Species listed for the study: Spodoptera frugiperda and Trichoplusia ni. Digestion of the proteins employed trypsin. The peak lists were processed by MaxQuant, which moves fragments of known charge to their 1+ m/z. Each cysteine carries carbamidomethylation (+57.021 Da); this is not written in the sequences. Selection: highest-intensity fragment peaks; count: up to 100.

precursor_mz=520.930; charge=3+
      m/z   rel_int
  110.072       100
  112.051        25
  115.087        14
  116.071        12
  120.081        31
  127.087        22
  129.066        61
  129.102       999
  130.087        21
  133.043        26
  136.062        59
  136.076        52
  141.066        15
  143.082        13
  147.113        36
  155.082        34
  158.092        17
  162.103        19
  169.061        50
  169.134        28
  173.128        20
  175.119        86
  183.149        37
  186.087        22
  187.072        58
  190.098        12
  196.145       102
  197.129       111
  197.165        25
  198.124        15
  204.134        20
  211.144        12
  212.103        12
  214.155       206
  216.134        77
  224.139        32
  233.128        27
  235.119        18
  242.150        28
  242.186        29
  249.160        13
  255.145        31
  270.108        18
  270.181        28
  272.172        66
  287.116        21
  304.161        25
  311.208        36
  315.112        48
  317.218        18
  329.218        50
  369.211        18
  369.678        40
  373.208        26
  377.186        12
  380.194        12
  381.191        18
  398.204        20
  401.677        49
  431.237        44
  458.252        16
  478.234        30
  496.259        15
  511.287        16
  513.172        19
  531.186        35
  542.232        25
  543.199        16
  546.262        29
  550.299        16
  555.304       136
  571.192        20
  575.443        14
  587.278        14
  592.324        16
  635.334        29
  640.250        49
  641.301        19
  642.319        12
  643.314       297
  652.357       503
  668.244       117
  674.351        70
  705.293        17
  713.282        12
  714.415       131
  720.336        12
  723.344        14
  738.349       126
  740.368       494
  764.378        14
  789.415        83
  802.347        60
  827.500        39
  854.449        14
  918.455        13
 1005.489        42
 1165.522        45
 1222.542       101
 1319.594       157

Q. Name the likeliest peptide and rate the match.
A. IKPGCSEHPPWPR (confidence 99%)

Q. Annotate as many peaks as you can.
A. 652.357 [y5], 1319.594 [y11], 555.304 [y4], 668.244 [int PGCSEH], 1222.542 [y10], 110.072 [immonium H], 175.119 [y1], 789.415 [y6], 272.172 [y2], 315.112 [int PGC], 1165.522 [y9], 1005.489 [y8], 531.186 [int PGCSE], 255.145 [y2-NH3], 635.334 [y5-NH3], 242.186 [b2], 133.043 [immonium C(cam)], 381.191 [int PPW], 158.092 [y1-NH3], 458.252 [y3], 918.455 [y7]